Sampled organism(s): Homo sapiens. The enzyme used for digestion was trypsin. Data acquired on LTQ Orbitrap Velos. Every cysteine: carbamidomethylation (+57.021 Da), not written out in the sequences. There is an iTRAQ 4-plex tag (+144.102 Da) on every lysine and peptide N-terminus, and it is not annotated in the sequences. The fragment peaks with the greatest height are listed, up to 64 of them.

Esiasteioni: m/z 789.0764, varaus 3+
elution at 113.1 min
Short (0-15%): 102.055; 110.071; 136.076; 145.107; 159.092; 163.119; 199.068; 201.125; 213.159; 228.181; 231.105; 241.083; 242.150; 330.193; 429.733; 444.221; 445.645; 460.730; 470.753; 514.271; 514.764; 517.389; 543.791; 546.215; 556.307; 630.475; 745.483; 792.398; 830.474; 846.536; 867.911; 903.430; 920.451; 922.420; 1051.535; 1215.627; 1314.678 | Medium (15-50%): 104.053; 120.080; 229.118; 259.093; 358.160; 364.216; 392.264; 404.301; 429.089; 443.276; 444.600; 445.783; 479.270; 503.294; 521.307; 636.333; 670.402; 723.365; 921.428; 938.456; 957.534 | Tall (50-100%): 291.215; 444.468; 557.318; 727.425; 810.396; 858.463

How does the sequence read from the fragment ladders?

Taking the precursor at m/z 789.0764 with its charge of 3+, we get a neutral mass of 2364.207 Da.

In the y series, reading runs from the C-terminus and begins at water plus a proton (19.018):
y1 291.215: +272.197 = K(+144.10)
y2 392.264: +101.049 = T
y3 521.307: +129.043 = E
y4 636.333: +115.026 = D
y5 723.365: +87.032 = S
y6 810.396: +87.031 = S
y7 938.456: +128.060 = Q
y8 1051.535: +113.079 = L/I
From the last y ion up to MH+: 1313.68 = a gap, left open

b-ion ladder, read starting at the N-terminus, from a single proton (1.007):
b2 330.193: +329.186 = a gap (could be A + N, or G + Q, after taking off the terminal +144.10, in either order)
b3 443.276: +113.083 = L/I
b4 557.318: +114.042 = N
b5 670.402: +113.084 = L/I
b6 727.425: +57.023 = G
b7 858.463: +131.038 = M
b8 957.534: +99.071 = V
b10 1215.627: +258.093 = tentatively E + E
b11 1314.678: +99.051 = V

Putting the steps together: <gap 329.186>LNLGMV<gap 258.093>VLQSSDETK. This is not a full sequence. Mass does not tell L from I, so L stands for either.

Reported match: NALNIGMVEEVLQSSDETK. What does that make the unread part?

329.186 = [iTRAQ4plex]-NA (calculated 329.182)
258.093 = EE (calculated 258.085)
The whole peptide comes to 2364.209 Da, against 2364.207 measured.

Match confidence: confident
Fragment ions:
102.055  immonium E
104.053  immonium M
201.125  VE-CO internal
213.159  VL internal
229.118  VE internal
241.083  EE-H2O internal
242.150  LQ internal
259.093  EE internal
291.215  y1+
330.193  b2+
358.160  VEE internal
392.264  y2+
443.276  b3+
460.730  y7-H2O++
503.294  y3-H2O+
521.307  y3+
557.318  b4+
636.333  y4+
670.402  b5+
723.365  y5+
727.425  b6+
810.396  y6+
830.474  a7+
858.463  b7+
920.451  y7-H2O+
921.428  y7-NH3+
938.456  y7+
957.534  b8+
1051.535  y8+
1215.627  b10+
1314.678  b11+